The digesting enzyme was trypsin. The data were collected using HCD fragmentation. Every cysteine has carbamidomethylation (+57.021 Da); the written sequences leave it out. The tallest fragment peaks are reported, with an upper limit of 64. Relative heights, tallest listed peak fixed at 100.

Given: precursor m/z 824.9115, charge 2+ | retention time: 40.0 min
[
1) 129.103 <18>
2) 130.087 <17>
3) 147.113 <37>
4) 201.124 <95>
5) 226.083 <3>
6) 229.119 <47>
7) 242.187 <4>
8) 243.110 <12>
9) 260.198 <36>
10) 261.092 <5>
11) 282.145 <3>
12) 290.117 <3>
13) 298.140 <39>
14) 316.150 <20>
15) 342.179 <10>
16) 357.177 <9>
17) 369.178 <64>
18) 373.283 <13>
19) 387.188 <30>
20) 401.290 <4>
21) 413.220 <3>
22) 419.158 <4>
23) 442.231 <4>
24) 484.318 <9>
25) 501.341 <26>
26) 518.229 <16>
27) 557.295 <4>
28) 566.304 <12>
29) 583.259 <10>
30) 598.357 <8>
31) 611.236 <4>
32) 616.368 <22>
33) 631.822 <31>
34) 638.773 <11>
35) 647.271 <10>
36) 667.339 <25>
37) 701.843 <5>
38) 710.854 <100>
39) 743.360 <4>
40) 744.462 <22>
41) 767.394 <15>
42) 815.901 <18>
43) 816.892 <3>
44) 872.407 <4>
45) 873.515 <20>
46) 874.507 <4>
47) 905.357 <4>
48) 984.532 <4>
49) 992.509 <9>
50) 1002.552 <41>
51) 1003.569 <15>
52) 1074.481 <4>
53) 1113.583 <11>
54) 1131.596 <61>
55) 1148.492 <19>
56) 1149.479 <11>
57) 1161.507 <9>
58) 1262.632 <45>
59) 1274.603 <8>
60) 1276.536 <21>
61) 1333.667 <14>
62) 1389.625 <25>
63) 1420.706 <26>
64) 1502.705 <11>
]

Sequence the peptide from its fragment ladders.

The precursor m/z of 824.9115 at charge 2+ translates to a neutral mass of 1647.808 Da.

The y series is read from the C-terminus and starts from water plus a proton (19.018):
y1 147.113: +128.095 = K
y2 260.198: +113.085 = L/I
y3 373.283: +113.085 = L/I
y4 501.341: +128.058 = Q
y5 616.368: +115.027 = D
y6 744.462: +128.094 = K
y7 873.515: +129.053 = E
y8 1002.552: +129.037 = E
y9 1131.596: +129.044 = E
y10 1262.632: +131.036 = M
y11 1333.667: +71.035 = A
y12 1420.706: +87.039 = S
Whole peptide (MH+) minus the last y ion: 228.11 = a gap that could be D + L/I, or E + V, or M + P

b series, reading in from the N-terminus, initial value a proton (1.007):
b2 229.119: +228.112 = a gap that could be D + L/I, or E + V, or M + P
b3 316.150: +87.031 = S
b4 387.188: +71.038 = A
b5 518.229: +131.041 = M
b6 647.271: +129.042 = E
b8 905.357: +258.086 = possibly E + E
b10 1148.492: +243.135 = a gap that could be D + K, or R + S
b11 1276.536: +128.044 = Q
b12 1389.625: +113.089 = L/I
b13 1502.705: +113.080 = L/I
Taking water and the last b ion from MH+ leaves 128.10 = K

What the steps support is (228.112 Da)SAMEEEKDQLLK; they leave the rest open. L = Leu or Ile.

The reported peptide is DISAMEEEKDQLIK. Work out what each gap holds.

228.112 Da is DI, whose residues add up to 228.111.
Calculated mass 1647.803 Da; observed 1647.808 Da.

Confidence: high, 99%
Marked peaks:
y(1): 147.11
y(2): 260.20
y(3): 373.28
y(4): 501.34
y(5): 616.37
y(6): 744.46
y(7): 873.52
y(8): 1002.55
y(9): 1131.60
y(9)++: 566.30
y(10): 1262.63
y(10)++: 631.82
y(11): 1333.67
y(11)++: 667.34
y(12): 1420.71
y(12)++: 710.85
y(13)++: 767.39
b(2): 229.12
b(3): 316.15
b(4): 387.19
b(5): 518.23
b(6): 647.27
b(8): 905.36
b(10): 1148.49
b(11): 1276.54
b(11)++: 638.77
b(12): 1389.63
b(13): 1502.71
y(1)-H2O: 129.10
y(1)-NH3: 130.09
y(2)-H2O: 242.19
y(4)-NH3: 484.32
y(5)-H2O: 598.36
y(8)-H2O: 984.53
y(9)-H2O: 1113.58
y(9)-H2O++: 557.30
y(12)-H2O++: 701.84
b(3)-H2O: 298.14
b(4)-H2O: 369.18
a(2): 201.12
precursor-H2O++: 815.90
int(ME): 261.09
int(SAM): 290.12
int(DQL): 357.18
int(SAME): 419.16